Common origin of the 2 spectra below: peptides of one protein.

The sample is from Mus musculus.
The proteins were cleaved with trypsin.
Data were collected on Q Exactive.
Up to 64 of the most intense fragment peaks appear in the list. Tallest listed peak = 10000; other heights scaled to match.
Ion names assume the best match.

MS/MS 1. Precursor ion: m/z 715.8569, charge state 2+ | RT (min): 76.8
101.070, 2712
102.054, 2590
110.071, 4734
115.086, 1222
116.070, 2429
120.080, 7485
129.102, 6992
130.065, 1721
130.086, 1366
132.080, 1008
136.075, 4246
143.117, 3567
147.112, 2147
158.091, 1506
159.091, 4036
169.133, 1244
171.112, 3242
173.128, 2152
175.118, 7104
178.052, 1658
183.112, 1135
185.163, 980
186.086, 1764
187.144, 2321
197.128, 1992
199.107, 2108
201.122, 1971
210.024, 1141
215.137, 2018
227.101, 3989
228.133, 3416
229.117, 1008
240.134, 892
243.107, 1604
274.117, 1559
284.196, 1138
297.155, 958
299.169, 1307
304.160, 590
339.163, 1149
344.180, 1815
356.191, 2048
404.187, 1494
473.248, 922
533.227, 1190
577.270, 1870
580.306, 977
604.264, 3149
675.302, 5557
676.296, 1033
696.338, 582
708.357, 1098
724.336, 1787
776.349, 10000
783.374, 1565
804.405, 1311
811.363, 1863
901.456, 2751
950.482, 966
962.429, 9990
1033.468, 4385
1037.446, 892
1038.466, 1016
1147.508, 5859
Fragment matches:
175.118 → y1
404.187 → y3
533.227 → y4
604.264 → y5
675.302 → y6
776.349 → y7
962.429 → y8
1033.468 → y9
1147.508 → y10
171.112 → b2
284.196 → b3
158.091 → y1-NH3
143.117 → a2
299.169 → int(INA)
102.054 → E immonium
159.091 → W immonium
Peptide call: GLINAWTAAENDR
Match probability: 0.99

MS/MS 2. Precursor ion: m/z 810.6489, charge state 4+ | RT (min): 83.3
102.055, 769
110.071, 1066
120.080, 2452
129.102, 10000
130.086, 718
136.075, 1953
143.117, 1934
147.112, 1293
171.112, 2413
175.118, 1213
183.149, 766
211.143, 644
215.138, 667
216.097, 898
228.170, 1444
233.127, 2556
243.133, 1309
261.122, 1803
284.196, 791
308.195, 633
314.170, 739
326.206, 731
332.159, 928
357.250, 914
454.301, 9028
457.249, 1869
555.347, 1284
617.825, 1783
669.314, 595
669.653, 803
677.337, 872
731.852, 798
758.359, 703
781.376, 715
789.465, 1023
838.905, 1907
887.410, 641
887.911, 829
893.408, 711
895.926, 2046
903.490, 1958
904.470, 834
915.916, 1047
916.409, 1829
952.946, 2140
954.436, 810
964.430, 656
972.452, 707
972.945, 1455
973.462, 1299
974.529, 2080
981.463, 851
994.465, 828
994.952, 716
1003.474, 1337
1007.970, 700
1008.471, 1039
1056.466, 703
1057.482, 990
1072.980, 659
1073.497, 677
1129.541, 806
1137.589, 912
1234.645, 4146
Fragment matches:
147.112 → y1
357.250 → y3
454.301 → y4
555.347 → y5
903.490 → y8
974.529 → y9
1137.589 → y10
1234.645 → y11
617.825 → y11 2+
228.170 → b2
758.359 → b7
731.852 → b13 2+
838.905 → b15 2+
895.926 → b16 2+
952.946 → b17 2+
1003.474 → b18 2+
669.314 → b18 3+
129.102 → y1-H2O
130.086 → y1-NH3
211.143 → b2-NH3
887.410 → b16-NH3 2+
994.465 → b18-H2O 2+
994.952 → b18-NH3 2+
216.097 → int(TN)
233.127 → int(PY-CO)
261.122 → int(PY)
308.195 → int(PPI)
332.159 → int(PYA)
102.055 → E immonium
120.080 → F immonium
136.075 → Y immonium
669.653 → b18 3+ isotope
887.911 → b16-NH3 2+ isotope
Peptide call: VKGTNEEMVFRGNVDNNTPYANSFTPPIK
Match probability: 0.99

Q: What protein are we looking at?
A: EGF-like repeat and discoidin I-like domain-containing protein 3 (Edil3, O35474).

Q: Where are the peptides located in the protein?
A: GLINAWTAAENDR (200-212), VKGTNEEMVFRGNVDNNTPYANSFTPPIK (262-290).

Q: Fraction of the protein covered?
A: Together they cover 42 out of 480 residues (9%).